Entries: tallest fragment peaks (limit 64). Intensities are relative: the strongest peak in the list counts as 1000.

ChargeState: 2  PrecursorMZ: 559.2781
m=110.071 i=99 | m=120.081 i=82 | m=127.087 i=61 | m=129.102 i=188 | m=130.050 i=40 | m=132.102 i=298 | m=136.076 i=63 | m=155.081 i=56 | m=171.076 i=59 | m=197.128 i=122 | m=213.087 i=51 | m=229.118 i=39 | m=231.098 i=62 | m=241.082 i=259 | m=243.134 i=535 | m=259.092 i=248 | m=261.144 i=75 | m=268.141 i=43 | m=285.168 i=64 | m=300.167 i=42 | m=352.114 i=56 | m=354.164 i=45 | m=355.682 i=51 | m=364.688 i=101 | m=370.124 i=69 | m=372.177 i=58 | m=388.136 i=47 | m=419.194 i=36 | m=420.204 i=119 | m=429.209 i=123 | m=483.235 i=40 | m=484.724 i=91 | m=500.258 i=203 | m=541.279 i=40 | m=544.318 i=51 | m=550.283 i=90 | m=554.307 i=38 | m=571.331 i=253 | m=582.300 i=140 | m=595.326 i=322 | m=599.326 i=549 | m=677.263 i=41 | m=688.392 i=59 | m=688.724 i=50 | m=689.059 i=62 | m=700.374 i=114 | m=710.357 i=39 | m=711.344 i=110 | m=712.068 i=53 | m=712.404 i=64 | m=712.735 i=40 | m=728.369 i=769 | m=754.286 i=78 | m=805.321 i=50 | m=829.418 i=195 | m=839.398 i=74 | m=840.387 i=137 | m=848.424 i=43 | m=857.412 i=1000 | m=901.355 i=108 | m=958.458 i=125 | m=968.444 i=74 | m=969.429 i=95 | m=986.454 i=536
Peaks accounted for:
132.102 → y1
229.118 → int VE
231.098 → int EE-CO
241.082 → int EE-H2O
243.134 → y2-H2O
259.092 → int EE
261.144 → y2
268.141 → b2-NH3
285.168 → b2
300.167 → b5^2
355.682 → b6-H2O^2
364.688 → b6^2
370.124 → int EEE-H2O
372.177 → y3-H2O
388.136 → int EEE
420.204 → b7-H2O^2
429.209 → b7^2
483.235 → b4-NH3
484.724 → b8-H2O^2
500.258 → b4
571.331 → a5
582.300 → b5-NH3
599.326 → b5
700.374 → a6
710.357 → b6-H2O
711.344 → b6-NH3
728.369 → b6
829.418 → a7
839.398 → b7-H2O
840.387 → b7-NH3
857.412 → b7
958.458 → a8
968.444 → b8-H2O
969.429 → b8-NH3
986.454 → b8
Putative peptide: QRSQVEEEL, high
PTMs: none
Molecular formula: C45H76N14O19
Error: +0.5 ppm
Bonds covered: 6 of 8
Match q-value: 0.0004
Protein: Plectin (PLEC, Q15149)
Position in protein: 2359-2367
Taxon: Homo sapiens

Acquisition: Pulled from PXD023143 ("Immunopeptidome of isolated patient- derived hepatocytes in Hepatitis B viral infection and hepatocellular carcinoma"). The material is from Homo sapiens. The sample: extract: HLA-I bound peptides (immunoprecipitation). The peptides were measured without protease digestion. Instrument: Orbitrap Fusion Lumos, HCD.